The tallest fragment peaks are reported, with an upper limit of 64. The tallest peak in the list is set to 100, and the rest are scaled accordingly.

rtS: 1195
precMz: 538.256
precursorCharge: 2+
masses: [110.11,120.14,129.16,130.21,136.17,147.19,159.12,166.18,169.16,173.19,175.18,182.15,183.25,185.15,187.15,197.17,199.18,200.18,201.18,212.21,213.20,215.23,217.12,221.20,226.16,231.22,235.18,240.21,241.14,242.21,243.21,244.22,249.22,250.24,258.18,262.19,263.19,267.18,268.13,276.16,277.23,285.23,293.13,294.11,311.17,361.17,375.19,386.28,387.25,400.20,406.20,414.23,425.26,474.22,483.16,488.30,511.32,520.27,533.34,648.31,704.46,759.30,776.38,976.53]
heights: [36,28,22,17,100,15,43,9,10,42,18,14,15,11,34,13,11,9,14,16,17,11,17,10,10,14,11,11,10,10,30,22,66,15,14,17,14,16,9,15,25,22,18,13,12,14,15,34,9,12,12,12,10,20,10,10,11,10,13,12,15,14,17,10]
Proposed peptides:
* VSIQDFHET 99%
PTMs: none | Formula: C47H70N12O17 | Share of listed intensity explained: 26% | Backbone bonds with an ion: 7 of 8 | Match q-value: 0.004 | Source protein: Larval-specific very high density lipoprotein precursor (726182, A0A7M6UWP8) | Protein positions: 1057-1065 | Protein's organism: Apis mellifera | Measured neutral mass: 1074.497 Da | Termini: one end was not made by the enzyme
Peak identities: y2 at 249.22, y3 at 386.28, y4 at 533.34, y4(2+) at 267.18, y5 at 648.31, y6 at 776.38, y8 at 976.53, b2 at 187.15, b2-18 at 169.16, a2 at 159.12, immonium H at 110.11, y3 iso1 at 387.25

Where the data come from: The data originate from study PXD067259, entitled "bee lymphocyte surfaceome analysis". The origin of the sample is Apis mellifera. Sample details: material: hemocytes; extract: cell-surface tryptic shaving peptides. Digestion of the proteins employed trypsin. For these measurements the instrument was Orbitrap Exploris 240 and fragmentation was done by HCD. The fragment scans are low resolution (about ±0.5 m/z).